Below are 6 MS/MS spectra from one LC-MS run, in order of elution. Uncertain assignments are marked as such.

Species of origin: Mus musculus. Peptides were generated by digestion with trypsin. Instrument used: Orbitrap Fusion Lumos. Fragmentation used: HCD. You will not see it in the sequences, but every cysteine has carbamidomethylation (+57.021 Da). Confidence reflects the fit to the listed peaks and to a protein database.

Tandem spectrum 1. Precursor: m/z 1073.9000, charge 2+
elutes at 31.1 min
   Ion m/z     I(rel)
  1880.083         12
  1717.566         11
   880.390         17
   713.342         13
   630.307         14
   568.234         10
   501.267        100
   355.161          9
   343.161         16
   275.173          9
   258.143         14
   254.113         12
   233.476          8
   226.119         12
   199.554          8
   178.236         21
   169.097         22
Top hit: not identified

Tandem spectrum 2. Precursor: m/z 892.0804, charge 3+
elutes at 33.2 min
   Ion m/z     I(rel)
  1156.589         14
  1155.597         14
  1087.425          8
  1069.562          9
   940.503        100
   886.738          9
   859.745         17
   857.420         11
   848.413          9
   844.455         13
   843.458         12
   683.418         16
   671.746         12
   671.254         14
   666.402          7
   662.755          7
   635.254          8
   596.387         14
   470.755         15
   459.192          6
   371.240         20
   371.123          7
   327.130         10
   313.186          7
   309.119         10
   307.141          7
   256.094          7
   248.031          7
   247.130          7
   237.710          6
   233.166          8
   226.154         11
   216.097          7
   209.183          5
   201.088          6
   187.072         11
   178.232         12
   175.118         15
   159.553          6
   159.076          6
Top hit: EGASLLSHS[+79.9663]PGTSSQSQPCSPKPVR 40%; EGAS[+79.9663]LLSHSPGTSSQSQPCSPKPVR 15%; EGASLLS[+79.9663]HSPGTSSQSQPCSPKPVR 10%; EGASLLSHSPGTS[+79.9663]SQSQPCSPKPVR 10%
Labelled peaks (best match):
159.076,a(2)
175.118,y(1)
187.072,b(2)
216.097,internal SQ
226.154,internal PK
313.186,internal SPK
327.130,b(4)-18
371.240,y(3)
470.755,y(8)^2+
596.387,y(5)
666.402,y(6)-17
683.418,y(6)
843.458,y(7)
848.413,y(16)-17^2+
940.503,y(8)
1155.597,y(10)

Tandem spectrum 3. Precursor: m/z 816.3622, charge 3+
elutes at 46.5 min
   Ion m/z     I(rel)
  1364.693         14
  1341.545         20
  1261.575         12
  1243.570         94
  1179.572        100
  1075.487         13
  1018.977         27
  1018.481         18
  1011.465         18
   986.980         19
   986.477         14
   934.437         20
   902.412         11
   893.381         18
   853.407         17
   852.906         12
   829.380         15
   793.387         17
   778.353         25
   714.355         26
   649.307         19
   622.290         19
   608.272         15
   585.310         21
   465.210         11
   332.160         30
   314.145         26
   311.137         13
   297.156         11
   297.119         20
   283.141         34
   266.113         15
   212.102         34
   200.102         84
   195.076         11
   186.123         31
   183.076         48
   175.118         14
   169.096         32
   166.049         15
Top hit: AQNPAYFEGKPAS[+79.9663]LDEGAM[+15.9949]AGAR 90%
Organism: Mus musculus
Labelled peaks:
169.096,internal PA
175.118,y(1)
183.076,b(2)-17
186.123,internal GK
200.102,b(2)
212.102,internal NP
283.141,internal NPA
297.119,b(3)-17
311.137,internal YF
314.145,b(3)
332.160,internal PAY
465.210,b(5)-17
585.310,y(7)-64
608.272,internal PAYFE
622.290,y(13)-98^2+
649.307,y(7)
714.355,y(8)-64
778.353,y(8)
829.380,y(9)-64
852.906,y(17)-98^2+
853.407,y(17)-98^2+ isotope
893.381,y(9)
934.437,y(18)-98^2+
1018.481,y(20)-98^2+
1018.977,y(20)-98^2+ isotope
1075.487,y(11)-98
1243.570,y(13)-98
1341.545,y(13)

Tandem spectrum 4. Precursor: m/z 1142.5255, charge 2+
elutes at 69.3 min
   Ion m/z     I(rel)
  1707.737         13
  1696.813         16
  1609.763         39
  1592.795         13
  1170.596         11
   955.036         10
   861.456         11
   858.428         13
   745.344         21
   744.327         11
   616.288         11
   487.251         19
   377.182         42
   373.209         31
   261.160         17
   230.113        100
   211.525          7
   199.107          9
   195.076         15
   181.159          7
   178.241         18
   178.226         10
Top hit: TQFLSPTQNES[+79.9663]LLEENPEK 55%; TQFLSPT[+79.9663]QNESLLEENPEK 40%
Organism: Mus musculus
Labelled peaks (best match):
199.107,internal PT
230.113,b(2)
261.160,internal FL
373.209,y(3)
377.182,b(3)
487.251,y(4)
616.288,y(5)
745.344,y(6)
858.428,y(7)
1609.763,y(14)-98
1696.813,y(15)-98
1707.737,y(14)

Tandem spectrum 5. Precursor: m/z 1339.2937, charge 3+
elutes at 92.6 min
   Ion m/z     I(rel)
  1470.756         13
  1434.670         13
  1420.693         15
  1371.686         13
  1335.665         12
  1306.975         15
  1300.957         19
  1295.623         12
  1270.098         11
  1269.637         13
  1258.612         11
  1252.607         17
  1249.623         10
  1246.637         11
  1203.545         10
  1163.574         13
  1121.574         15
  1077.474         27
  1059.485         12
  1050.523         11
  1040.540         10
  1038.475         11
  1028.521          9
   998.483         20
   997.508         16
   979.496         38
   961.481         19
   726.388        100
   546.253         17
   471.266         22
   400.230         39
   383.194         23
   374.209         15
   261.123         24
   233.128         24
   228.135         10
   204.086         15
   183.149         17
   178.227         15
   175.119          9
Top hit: YPLGDGCSTLLADVLQTHNTVFQEHAAPSS[+79.9663]PGTAPAGR 80%; YPLGDGCSTLLADVLQTHNTVFQEHAAPS[+79.9663]SPGTAPAGR 10%
Organism: Mus musculus
Labelled peaks (best match):
175.119,y(1)
233.128,a(2)
261.123,b(2)
374.209,b(3)
383.194,internal PLGD
400.230,y(4)
471.266,y(5)
546.253,b(5)
726.388,y(8)
979.496,y(11)-98
1050.523,y(12)-98
1077.474,y(11)
1121.574,y(13)-98
1258.612,y(14)-98
1335.665,y(26)-98^2+
1434.670,b(26)^2+

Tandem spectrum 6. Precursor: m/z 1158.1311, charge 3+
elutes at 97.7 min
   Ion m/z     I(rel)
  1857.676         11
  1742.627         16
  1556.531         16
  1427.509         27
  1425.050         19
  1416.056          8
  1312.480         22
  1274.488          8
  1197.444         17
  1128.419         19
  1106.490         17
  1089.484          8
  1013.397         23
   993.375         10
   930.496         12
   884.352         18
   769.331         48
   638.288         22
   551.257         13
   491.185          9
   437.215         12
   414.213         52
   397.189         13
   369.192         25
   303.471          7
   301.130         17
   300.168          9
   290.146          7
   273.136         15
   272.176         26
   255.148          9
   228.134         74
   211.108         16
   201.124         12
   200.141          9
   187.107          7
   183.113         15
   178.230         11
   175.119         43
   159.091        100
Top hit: LNWLSVDFNNWKDWEDDS[+79.9663]DEDMSNFDR 99%
Organism: Mus musculus
Labelled peaks:
159.091,imm W
175.119,y(1)
183.113,internal LS-18
187.107,internal SV
200.141,a(2)
201.124,internal LS
211.108,b(2)-17
228.134,b(2)
272.176,internal WL-28
273.136,internal NW-28
290.146,y(2)
300.168,internal WL
301.130,internal NW
397.189,b(3)-17
414.213,b(3)
437.215,y(3)
491.185,internal DFNN
551.257,y(4)
638.288,y(5)
769.331,y(6)
884.352,y(7)
993.375,y(16)-98^2+
1013.397,y(8)
1089.484,b(17)^2+
1128.419,y(9)
1197.444,y(10)-98
1312.480,y(11)-98
1427.509,y(12)-98
1556.531,y(13)-98
1742.627,y(14)-98